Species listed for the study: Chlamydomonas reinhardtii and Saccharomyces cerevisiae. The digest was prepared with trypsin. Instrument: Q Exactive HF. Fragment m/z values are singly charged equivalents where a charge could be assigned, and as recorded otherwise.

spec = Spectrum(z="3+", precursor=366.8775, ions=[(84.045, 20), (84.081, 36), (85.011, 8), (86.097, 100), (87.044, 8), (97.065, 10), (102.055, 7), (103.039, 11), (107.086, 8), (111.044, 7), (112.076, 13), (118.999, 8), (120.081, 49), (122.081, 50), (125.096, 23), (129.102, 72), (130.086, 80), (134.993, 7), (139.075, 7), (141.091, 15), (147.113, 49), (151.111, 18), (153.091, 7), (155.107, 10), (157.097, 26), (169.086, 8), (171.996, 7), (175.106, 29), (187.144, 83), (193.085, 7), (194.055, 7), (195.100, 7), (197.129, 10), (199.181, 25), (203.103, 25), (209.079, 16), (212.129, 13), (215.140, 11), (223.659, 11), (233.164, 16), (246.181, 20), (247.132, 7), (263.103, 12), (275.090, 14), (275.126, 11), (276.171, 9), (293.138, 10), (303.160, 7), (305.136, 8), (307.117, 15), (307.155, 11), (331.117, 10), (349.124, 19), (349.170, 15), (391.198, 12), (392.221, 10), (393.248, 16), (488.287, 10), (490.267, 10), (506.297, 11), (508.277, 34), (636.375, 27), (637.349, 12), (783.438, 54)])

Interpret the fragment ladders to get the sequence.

With m/z 366.8775 and charge 3+, the precursor has a neutral mass of 1097.611 Da.

Reading the y ions from the C-terminus, with water plus a proton (19.018) as the start:
y1 147.113: +128.095 = K
y2 246.181: +99.068 = V
y3 393.248: +147.067 = F
y4 508.277: +115.029 = D
y5 636.375: +128.098 = K
y6 783.438: +147.063 = F
MH+ exceeds the last y ion by 315.18, corresponding to a gap that this step does not resolve

These singly charged ions give only part of the sequence: (315.18 Da)FKDFVK.

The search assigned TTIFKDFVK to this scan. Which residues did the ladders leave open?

TTI accounts for the 315.18 gap (calc. 315.179).
Its calculated mass is 1097.612 Da, and the precursor gives 1097.611.

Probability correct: 99%
Ion assignments:
- imm L/I, 86.097
- y1-NH3, 130.086
- y1-H2O, 129.102
- y6, 783.438
- imm F, 120.081
- y1, 147.113
- imm K-NH3, 84.081
- y4, 508.277
- a2, 175.106
- y5, 636.375
- b2, 203.103
- y2, 246.181
- y3, 393.248
- int FKD, 391.198
- y3 2+, 197.129
- y4-H2O, 490.267
- y6 2+, 392.221